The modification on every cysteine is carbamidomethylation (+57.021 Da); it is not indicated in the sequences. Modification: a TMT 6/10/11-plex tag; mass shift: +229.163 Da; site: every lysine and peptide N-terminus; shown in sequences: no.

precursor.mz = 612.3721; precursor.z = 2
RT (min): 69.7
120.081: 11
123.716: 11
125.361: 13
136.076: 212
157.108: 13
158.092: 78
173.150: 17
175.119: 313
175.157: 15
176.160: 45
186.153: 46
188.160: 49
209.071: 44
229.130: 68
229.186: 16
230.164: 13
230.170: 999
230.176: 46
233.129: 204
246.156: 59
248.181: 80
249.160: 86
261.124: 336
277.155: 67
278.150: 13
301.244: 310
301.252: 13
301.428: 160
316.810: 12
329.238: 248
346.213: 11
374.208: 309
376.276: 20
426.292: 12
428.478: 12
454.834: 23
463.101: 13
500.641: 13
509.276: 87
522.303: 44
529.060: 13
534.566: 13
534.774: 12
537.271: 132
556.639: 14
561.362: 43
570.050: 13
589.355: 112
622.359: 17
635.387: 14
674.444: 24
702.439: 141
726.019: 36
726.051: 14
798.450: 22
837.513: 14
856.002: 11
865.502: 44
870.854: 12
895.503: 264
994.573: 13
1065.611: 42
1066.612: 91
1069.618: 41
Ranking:
  VPYLYIAR [0.99]
Modified residues: only the fixed ones
Formula: C57[13C]4H95N12[15N]O13
Share of listed intensity explained: 65%
Bond coverage: 7 of 7
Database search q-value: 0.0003
Source protein: NACHT and WD repeat domain-containing protein 2 (Nwd2, Q6P5U7)
Protein positions: 703-710
Organism: Mus musculus
Measured neutral mass: 1222.730 Da
Order taken from the database: none
Labelled peaks:
immonium Y 136.076
y1-H2O 157.108
y1-NH3 158.092
y1 175.119
y2-NH3 229.130
tag ion 230.170
y2 246.156
a1 301.244
b1 329.238
PYL internal 374.208
b2 426.292
y4 522.303
PYLY internal 537.271
a3 561.362
b3 589.355
y5 635.387
a4 674.444
b4 702.439
y6 798.450
b5 865.502
y7 895.503

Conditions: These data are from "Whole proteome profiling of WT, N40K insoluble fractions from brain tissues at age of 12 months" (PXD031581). The sample is from Mus musculus. Sample details: run type: fraction series; material: hippocampus; time: 12 months of age; extract: RIPA-insoluble fraction (8 M urea, 2% SDS); tmt mix: wild type and N40K transgenic; fraction: 34. Enzymatic digestion was performed using trypsin. Fragmentation by HCD; spectra measured on Q Exactive HF.